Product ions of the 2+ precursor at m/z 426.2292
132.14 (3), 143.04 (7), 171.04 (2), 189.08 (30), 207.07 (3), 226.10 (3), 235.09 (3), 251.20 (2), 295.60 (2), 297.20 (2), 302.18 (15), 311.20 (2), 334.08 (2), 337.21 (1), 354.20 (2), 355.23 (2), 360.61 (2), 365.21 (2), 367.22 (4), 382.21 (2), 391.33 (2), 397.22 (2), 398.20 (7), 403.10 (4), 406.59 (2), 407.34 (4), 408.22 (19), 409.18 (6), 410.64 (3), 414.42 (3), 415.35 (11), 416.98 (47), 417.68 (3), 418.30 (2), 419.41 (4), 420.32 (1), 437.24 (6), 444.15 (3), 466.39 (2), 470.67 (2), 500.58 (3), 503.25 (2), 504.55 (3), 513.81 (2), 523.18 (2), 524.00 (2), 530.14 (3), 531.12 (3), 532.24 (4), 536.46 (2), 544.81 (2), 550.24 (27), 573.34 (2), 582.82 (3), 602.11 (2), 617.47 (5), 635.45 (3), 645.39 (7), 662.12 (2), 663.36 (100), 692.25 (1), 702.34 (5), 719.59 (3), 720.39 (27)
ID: AYSDLLGI 99%
Modified residues: none
Chemical formula: C39H62N8O13
Monoisotopic mass: 850.4436 Da
Precursor mass error: +0.2 ppm
Explained intensity: 65%
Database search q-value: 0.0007
Protein's organism: Butyrivibrio fibrisolvens
Stretches of unproven order: A1-Y2, S3-D4
Interpreted peaks: 132.14 y1, 189.08 y2, 207.07 a2, 235.09 b2, 302.18 y3, 415.35 y4, 416.98 precursor-H2O^2+, 437.24 b4, 532.24 b5-H2O, 550.24 b5, 645.39 b6-H2O, 663.36 b6, 702.34 b7-H2O, 720.39 b7

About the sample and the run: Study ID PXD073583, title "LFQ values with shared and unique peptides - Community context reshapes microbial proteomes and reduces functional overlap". Recorded for this sample: medium: YCFA medium. Digestion enzyme: trypsin. Spectra were acquired by CID fragmentation. Fragment tolerance: 0.5 m/z.